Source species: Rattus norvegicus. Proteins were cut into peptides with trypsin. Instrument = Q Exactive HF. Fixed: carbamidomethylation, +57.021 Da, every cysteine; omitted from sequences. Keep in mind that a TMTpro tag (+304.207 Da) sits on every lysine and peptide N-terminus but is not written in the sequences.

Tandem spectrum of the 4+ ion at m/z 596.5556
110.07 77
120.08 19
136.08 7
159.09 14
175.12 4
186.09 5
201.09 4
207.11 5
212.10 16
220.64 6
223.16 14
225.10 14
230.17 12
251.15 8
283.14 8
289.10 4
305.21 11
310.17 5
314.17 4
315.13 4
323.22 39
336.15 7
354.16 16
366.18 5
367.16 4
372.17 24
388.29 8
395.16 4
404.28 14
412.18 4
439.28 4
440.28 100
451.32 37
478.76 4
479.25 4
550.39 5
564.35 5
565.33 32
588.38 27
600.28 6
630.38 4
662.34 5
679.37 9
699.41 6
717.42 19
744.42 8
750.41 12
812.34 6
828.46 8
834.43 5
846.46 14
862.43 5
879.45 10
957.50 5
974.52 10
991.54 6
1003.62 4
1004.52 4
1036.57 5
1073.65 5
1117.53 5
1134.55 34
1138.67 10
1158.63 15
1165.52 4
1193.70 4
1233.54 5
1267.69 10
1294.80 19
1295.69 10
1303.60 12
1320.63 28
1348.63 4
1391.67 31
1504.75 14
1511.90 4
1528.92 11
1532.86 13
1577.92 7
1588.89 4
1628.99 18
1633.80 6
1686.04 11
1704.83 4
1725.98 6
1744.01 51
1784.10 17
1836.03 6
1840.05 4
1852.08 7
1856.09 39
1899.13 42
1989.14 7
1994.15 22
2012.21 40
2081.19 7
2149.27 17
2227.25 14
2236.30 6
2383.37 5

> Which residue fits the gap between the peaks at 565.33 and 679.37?
Gap: 114.04 | Match: asparagine (N) | Residue mass: 114.04

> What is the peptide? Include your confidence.
YPNAELAWCQEEHK (confident, 99%)

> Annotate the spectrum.
- 440.28: a1
- 110.07: imm. H
- 451.32: y1
- 1134.55: y6
- 565.33: b2
- 1391.67: y8
- 1320.63: y7
- 588.38: y2
- 717.42: y3
- 212.10: int(PN)
- 1504.75: y9
- 159.09: imm. W
- 846.46: y4
- 1303.60: y7-NH3
- 750.41: b4
- 305.21: cleaved tag
- 974.52: y5
- 879.45: b5
- 679.37: b3
- 828.46: y4-H2O
- 283.14: int(PNA)
- 136.08: imm. Y
- 699.41: y3-H2O
- 1633.80: y10
- 957.50: y5-NH3
- 186.09: int(NA)
- 1117.53: y6-NH3
- 862.43: b5-NH3
- 662.34: b3-NH3
- 289.10: int(CQ)
- 1704.83: y11
- 315.13: int(NAE)
- 412.18: int(PNAE)
- 479.25: y5-NH3^2
- 478.76: y5-H2O^2
- 201.09: int(AE)
- 314.17: int(AEL)

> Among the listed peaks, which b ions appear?
b2, b3, b4 and b5.

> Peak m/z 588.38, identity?
mz=588.38; ion=y2; description=the last 2 residues (HK), charge 1+